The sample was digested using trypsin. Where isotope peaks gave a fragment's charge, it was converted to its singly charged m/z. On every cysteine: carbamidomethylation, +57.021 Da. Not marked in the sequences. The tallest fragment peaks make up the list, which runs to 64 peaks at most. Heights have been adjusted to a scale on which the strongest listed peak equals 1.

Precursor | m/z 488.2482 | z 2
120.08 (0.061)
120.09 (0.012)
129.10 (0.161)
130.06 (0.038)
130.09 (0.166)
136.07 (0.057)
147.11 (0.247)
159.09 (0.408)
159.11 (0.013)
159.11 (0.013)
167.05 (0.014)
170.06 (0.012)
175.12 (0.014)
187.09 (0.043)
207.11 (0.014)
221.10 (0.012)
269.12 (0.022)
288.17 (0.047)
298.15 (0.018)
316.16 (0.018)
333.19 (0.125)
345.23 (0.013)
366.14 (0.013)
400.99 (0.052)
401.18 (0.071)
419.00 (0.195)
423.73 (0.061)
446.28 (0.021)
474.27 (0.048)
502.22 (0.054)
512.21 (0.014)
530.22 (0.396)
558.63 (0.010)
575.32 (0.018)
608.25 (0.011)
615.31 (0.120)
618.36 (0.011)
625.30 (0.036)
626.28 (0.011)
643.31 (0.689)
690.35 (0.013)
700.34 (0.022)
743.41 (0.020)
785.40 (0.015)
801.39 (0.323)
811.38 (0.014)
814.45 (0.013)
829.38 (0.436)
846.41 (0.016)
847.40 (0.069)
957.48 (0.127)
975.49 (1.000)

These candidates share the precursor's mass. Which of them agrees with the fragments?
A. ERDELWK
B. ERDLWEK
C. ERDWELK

A

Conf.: 95%
Annotation: y1+ +K at 147.11, y2+ +W at 333.19, y3+ +L at 446.28, y4+ +E at 575.32, y5+ +D at 690.35, y6++ +R at 423.73, b3+ +ERD at 401.18, b4+ +E at 530.22, b5+ +L at 643.31, b6+ +W at 829.38, y1-H2O+ at 129.10, y1-NH3+ at 130.09, y2-NH3+ at 316.16, b2-NH3+ at 269.12, b4-H2O+ at 512.21, b5-H2O+ at 625.30, b5-NH3+ at 626.28, b6-H2O+ at 811.38, a4+ at 502.22, a5+ at 615.31, a6+ at 801.39, prec+ at 975.49, imm W at 159.09